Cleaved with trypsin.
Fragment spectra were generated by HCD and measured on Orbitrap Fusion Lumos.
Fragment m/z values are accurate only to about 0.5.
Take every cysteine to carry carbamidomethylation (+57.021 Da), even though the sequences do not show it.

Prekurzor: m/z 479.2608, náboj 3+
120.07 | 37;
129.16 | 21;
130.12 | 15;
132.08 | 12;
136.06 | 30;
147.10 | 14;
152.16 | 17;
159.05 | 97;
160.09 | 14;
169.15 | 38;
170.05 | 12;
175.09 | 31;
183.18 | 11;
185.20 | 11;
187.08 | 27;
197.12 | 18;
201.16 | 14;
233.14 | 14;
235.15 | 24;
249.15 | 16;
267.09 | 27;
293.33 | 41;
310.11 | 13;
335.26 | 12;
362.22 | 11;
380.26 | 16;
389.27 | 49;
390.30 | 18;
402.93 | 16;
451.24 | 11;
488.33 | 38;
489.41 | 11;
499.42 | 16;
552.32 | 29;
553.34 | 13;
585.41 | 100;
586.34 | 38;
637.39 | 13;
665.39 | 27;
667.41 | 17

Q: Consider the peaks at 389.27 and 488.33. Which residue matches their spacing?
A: The gap equals 99.06 and corresponds to valine (V), which has a residue mass of 99.07.

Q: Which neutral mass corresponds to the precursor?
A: 1434.761 Da, where the mass equals 3 times (m/z − 1.00728).

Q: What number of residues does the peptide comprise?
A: It contains 12 residues.

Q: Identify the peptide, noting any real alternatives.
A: EHIDGLWPVLTR
Match probability: 99%

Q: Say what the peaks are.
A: imm(W) (159.05); y1 (175.09); b2-H2O (249.15); b2 (267.09); y5 2+ (293.33); b3-H2O (362.22); b3 (380.26); y3 (389.27); y3 13C (390.30); y4 (488.33); y4 13C (489.41); b5 (552.32); b5 13C (553.34); y5 (585.41); y5 13C (586.34); b6 (665.39)